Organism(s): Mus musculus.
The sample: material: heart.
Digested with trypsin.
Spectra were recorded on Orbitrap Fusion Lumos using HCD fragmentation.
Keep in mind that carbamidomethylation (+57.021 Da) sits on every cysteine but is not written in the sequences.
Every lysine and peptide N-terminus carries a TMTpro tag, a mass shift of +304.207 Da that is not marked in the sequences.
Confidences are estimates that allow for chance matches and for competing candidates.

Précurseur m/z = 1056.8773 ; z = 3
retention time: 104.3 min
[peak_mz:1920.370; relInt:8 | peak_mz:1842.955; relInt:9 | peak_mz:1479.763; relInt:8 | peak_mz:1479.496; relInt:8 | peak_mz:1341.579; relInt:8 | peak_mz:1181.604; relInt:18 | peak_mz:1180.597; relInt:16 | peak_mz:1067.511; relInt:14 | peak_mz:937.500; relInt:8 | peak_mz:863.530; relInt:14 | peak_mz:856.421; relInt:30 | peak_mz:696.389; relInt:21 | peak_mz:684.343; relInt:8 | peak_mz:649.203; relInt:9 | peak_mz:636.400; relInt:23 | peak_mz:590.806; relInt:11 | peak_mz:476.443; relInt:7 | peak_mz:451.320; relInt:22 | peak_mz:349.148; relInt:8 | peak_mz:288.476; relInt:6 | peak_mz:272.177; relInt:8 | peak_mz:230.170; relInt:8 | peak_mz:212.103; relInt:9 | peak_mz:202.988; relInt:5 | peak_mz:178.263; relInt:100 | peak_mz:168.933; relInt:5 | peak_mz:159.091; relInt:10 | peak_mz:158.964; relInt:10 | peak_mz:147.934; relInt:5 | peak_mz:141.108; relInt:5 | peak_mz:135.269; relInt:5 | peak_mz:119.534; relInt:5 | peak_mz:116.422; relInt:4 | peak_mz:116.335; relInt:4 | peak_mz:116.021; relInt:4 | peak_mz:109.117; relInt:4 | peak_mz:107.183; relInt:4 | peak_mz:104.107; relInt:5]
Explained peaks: 451.320 [y1 +K], 636.400 [y3 +GQ], 863.530 [y6 +GGI], 696.389 [b3 +DYI], 856.421 [b4 +C], 1067.511 [b6 +PN], 1180.597 [b7 +I], 1479.763 [b9 +WL], 349.148 [internal YGQ], 159.091 [imm. W], 1181.604 [b7 13C]
Candidate sequences: {"DYICPNIWLEYGQYSVGGIGQK": "90%"}
Modifications: only the fixed ones; Elemental formula: C133[13C]14H220N30[15N]4O41S; Error: -4.6 ppm; Bond coverage: 8 of 21; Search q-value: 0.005; Organism: Mus musculus; Measured neutral mass: 3167.610 Da; Stretches of unproven order: D1-I3, P5-N6, W8-L9, E10-V16, G17-I19, G20-Q21